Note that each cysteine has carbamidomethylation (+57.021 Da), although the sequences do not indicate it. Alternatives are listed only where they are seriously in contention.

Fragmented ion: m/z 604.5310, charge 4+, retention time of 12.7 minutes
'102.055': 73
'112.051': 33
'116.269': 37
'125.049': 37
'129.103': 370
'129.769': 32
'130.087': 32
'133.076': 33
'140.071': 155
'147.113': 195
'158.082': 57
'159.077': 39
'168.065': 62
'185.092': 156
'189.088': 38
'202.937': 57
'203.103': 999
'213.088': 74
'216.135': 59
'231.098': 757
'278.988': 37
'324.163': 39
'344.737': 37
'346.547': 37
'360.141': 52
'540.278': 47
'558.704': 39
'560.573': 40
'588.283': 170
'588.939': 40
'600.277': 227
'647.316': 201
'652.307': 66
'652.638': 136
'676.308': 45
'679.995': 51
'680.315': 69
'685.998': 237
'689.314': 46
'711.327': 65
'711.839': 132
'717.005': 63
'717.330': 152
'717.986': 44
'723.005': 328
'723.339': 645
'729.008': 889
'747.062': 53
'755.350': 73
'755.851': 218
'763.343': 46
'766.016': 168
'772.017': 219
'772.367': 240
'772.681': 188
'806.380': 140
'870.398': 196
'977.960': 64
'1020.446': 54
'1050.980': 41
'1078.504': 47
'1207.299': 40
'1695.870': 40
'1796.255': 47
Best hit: TEETSKETSESQDSEKENTKK
How sure: 99%
Chemical formula: C95H159N27O46; Error: +0.7 ppm; Organism: Homo sapiens
Peak assignments: 102.06 [imm E], 129.10 [y1-H2O], 130.09 [y1-NH3], 147.11 [y1], 189.09 [internal TS], 203.10 [a2], 213.09 [b2-H2O], 216.14 [internal SK], 231.10 [b2], 360.14 [b3], 600.28 [parent-NH3++++], 647.32 [y11++], 652.31 [y17+++], 652.64 [y17+++ 13C], 676.31 [b6], 686.00 [y18+++], 711.84 [y12++], 729.01 [y19+++], 755.35 [y13++], 772.02 [y20+++], 870.40 [y15++], 977.96 [y17++], 1020.45 [b18++]

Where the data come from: Organism of origin: Homo sapiens. Conditions of this sample: strain: HEK293T; medium: DMEM with 10% fetal calf serum and 2 mM glutamine; method: Q Exactive, HCD, label-free. enzyme=trypsin. MS2 fragmentation method: HCD.